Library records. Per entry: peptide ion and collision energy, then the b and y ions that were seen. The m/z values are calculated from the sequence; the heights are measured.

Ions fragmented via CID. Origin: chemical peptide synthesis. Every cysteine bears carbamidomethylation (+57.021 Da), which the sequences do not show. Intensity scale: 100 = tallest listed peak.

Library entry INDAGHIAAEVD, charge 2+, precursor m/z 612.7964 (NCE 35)
233.113 12 y2
343.161 3 b3
362.156 1 y3
396.704 4 b8^2
414.198 7 b4
432.222 2 b9^2
433.193 6 y4
441.719 5 y9^2
471.220 2 b5
496.743 19 b10^2
499.233 36 y10^2
504.230 4 y5
546.278 100 b11^2
556.254 17 y11^2
721.363 5 b7
754.373 1 y7
792.400 15 b8
811.394 3 y8
863.437 13 b9
882.432 3 y9
992.480 38 b10
997.458 3 y10
1091.548 3 b11

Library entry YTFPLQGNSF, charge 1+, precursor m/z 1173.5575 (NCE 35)
552.241 12 y5
622.324 2 b5
665.325 2 y6
750.382 11 b6
762.378 100 y7
807.404 4 b7
909.446 48 y8
921.446 9 b8
1008.479 17 b9

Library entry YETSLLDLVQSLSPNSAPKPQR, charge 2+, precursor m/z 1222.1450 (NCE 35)
394.161 2 b3
400.230 9 y3
481.193 3 b4
528.325 4 y4
594.277 6 b5
625.378 35 y5
641.349 8 y12^2
696.415 19 y6
707.361 4 b6
783.447 20 y7
811.455 17 y15^2
822.388 10 b7
868.968 7 y16^2
897.490 10 y8
925.510 15 y17^2
935.472 8 b8
982.052 12 y18^2
994.543 100 y9
1022.534 3 b19^2
1025.568 13 y19^2
1034.540 16 b9
1076.092 28 y20^2
1081.575 97 y10
1135.089 16 b21^2
1140.613 15 y21^2
1162.599 16 b10
1194.659 33 y11
1249.631 12 b11
1281.691 58 y12
1362.715 9 b12
1409.750 54 y13
1449.747 10 b13
1508.818 19 y14
1621.902 29 y15
1660.843 4 b15
1736.929 16 y16
1747.875 1 b16
1818.912 9 b17
1850.013 8 y17
1915.965 1 b18

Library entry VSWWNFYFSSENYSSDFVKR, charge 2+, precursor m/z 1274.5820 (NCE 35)
373.187 1 b3
402.282 3 y3
549.351 37 y4
559.266 2 b4
664.378 5 y5
666.315 1 y11^2
673.309 3 b5
709.831 1 y12^2
751.410 11 y6
783.365 2 y13^2
820.378 9 b6
838.442 35 y7
864.897 2 y14^2
938.431 13 y15^2
983.441 8 b7
995.453 20 y16^2
1001.505 26 y8
1088.492 40 y17^2
1115.548 46 y9
1130.509 7 b8
1181.532 42 y18^2
1217.542 5 b9
1225.048 15 y19^2
1244.591 22 y10
1331.623 52 y11
1418.655 100 y12
1433.616 2 b11
1547.659 11 b12
1565.723 96 y13
1710.722 12 b13
1728.786 67 y14
1797.754 1 b14
1875.855 26 y15
1989.898 19 y16

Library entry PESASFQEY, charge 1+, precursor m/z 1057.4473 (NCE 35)
314.135 8 b3
385.172 7 b4
439.182 6 y3
472.204 10 b5
586.251 5 y4
619.272 17 b6
673.283 7 y5
744.320 7 y6
747.331 43 b7
831.352 18 y7
876.373 100 b8

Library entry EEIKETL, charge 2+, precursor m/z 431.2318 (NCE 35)
132.102 21 y1
233.150 20 y2
259.092 4 b2
302.189 7 y5^2
362.192 27 y3
366.711 2 y6^2
372.177 4 b3
490.287 100 y4
603.371 23 y5
730.362 4 b6

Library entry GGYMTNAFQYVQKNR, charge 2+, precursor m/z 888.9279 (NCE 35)
278.114 4 b3
289.162 8 y2
409.154 2 b4
417.257 25 y3
468.257 2 y7^2
510.202 6 b5
541.791 3 y8^2
545.315 47 y4
577.309 4 y9^2
624.245 3 b6
634.331 18 y10^2
644.384 38 y5
684.855 41 y11^2
695.282 10 b7
744.851 1 b13^2
750.375 35 y12^2
801.872 1 b14^2
807.447 80 y6
831.906 15 y13^2
842.350 7 b8
860.417 6 y14^2
935.506 68 y7
970.409 6 b9
1082.574 100 y8
1133.472 7 b10
1153.611 49 y9
1232.541 10 b11
1267.654 37 y10
1360.599 6 b12
1368.702 30 y11
1488.694 3 b13
1499.742 3 y12
1602.737 6 b14

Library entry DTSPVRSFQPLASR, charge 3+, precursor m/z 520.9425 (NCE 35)
217.082 10 b2
262.151 2 y2
272.166 24 y5^2
304.114 3 b3
333.188 6 y3
336.195 2 y6^2
445.722 6 b8^2
446.272 5 y4
500.235 14 b5
509.751 100 b9^2
531.296 3 y9^2
543.325 65 y5
558.278 1 b10^2
580.830 2 y10^2
614.820 3 b11^2
629.357 53 y11^2
650.338 2 b12^2
671.383 6 y6
672.873 54 y12^2
890.437 2 b8
1018.495 7 b9

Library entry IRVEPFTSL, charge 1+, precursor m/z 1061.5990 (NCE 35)
369.261 2 b3
498.303 44 b4
564.303 18 y5
742.425 3 b6
843.472 4 b7
930.504 12 b8
948.515 100 y8

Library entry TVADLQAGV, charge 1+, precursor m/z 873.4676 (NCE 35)
374.203 18 y4
387.187 5 b4
487.287 7 y5
500.271 15 b5
602.314 6 y6
628.330 57 b6
673.352 24 y7
699.367 100 b7
756.389 39 b8

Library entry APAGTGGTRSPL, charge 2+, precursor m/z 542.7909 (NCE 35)
169.097 6 b2
229.155 14 y2
240.134 8 b3
297.156 7 b4
316.187 7 y3
344.193 1 y7^2
385.201 7 b9^2
398.203 12 b5
423.227 7 y9^2
428.717 6 b10^2
455.225 7 b6
458.746 8 y10^2
472.288 8 y4
477.244 42 b11^2
507.272 100 y11^2
512.246 13 b7
573.336 6 y5
630.357 16 y6
687.378 54 y7
769.395 8 b9
788.426 19 y8
845.448 33 y9
856.427 14 b10
916.485 29 y10
953.480 2 b11

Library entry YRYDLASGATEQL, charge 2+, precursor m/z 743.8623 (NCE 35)
260.160 9 y2
320.172 7 b2
389.203 4 y3
391.695 2 b6^2
435.211 3 b7^2
463.722 2 b8^2
483.235 9 b3
490.251 8 y4
499.241 6 b9^2
549.764 3 b10^2
561.288 4 y5
598.262 38 b4
614.286 15 b11^2
618.309 16 y6
662.331 9 y12^2
678.315 100 b12^2
705.341 27 y7
711.346 76 b5
776.378 27 y8
782.383 40 b6
869.415 27 b7
889.463 12 y9
926.437 14 b8
997.474 55 b9
1004.490 5 y10
1098.521 23 b10
1167.553 13 y11
1227.564 46 b11
1355.623 2 b12

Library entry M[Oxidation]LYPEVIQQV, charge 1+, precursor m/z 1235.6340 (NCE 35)
374.203 2 y3
424.190 9 b3
487.287 4 y4
586.356 9 y5
650.285 5 b5
715.398 2 y6
749.354 31 b6
812.451 100 y7
862.438 55 b7
975.515 36 y8
990.496 31 b8
1118.555 58 b9

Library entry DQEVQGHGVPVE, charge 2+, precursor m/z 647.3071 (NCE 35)
244.093 1 b2
247.129 1 y2
344.182 47 y3
373.135 2 b3
443.250 1 y4
472.204 2 b4
475.720 1 b9^2
524.246 4 b10^2
573.781 25 b11^2
589.794 3 y11^2
600.262 4 b5
694.352 3 y7
822.410 4 y8
851.364 1 b8
921.479 3 y9
950.433 100 b9
1050.521 2 y10
1146.554 2 b11